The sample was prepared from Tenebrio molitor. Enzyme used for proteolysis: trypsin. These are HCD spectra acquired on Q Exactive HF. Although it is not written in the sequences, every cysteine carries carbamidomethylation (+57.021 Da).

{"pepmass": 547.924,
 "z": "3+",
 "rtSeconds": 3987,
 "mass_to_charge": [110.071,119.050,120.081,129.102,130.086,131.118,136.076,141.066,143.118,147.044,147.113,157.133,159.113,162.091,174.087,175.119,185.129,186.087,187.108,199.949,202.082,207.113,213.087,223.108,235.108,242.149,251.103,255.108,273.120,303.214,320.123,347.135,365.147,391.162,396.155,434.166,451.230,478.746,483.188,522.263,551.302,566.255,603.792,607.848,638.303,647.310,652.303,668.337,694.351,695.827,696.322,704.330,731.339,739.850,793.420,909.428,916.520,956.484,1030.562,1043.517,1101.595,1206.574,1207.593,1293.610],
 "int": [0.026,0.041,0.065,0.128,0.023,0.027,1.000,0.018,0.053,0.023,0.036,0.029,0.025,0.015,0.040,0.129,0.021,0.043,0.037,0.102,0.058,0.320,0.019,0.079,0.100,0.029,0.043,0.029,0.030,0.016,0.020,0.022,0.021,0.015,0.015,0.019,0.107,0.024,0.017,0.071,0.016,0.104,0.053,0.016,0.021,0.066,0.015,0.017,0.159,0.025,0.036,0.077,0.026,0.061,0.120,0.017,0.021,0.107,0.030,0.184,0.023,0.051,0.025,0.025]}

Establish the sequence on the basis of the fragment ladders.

The precursor, m/z 547.924 with charge state 3+, has neutral mass 1640.750 Da.

y fragments, read from the C-terminus, starting with one water and one proton (19.018):
y1 175.119: +156.101 = R
y3 451.230: +276.111 = a gap that fits E + F (order open)
y4 566.255: +115.025 = D
y5 694.351: +128.096 = K
y6 793.420: +99.069 = V
y7 956.484: +163.064 = Y
y8 1043.517: +87.033 = S
y9 1206.574: +163.057 = Y
y10 1293.610: +87.036 = S
Whole peptide (MH+) minus the last y ion: 348.15 = a stretch that the mass alone does not identify

Combined: (348.15 Da)SYSYVKD(276.111 Da)R. These steps give only the mass of each gap.

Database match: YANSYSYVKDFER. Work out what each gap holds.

348.15 = YAN (calculated 348.143)
276.111 = FE (calculated 276.111)
Peptide mass: 1640.747 Da (calculated).

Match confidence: very strong, 99%
Peak labels: 120.081 imm F, 136.076 imm Y, 174.087 int(NS-CO), 175.119 y1, 186.087 int(AN), 202.082 int(NS), 207.113 a2, 223.108 int(SY-CO), 235.108 b2, 251.103 int(SY), 255.108 int(ANS-H2O), 273.120 int(ANS), 347.135 int(NSY-H2O), 365.147 int(NSY), 451.230 y3, 478.746 y7++, 522.263 y8++, 566.255 y4, 603.792 y9++, 638.303 y10-H2O++, 647.310 y10++, 694.351 y5, 704.330 y11++, 731.339 y12-NH3++, 739.850 y12++, 793.420 y6, 956.484 y7, 1043.517 y8, 1206.574 y9, 1293.610 y10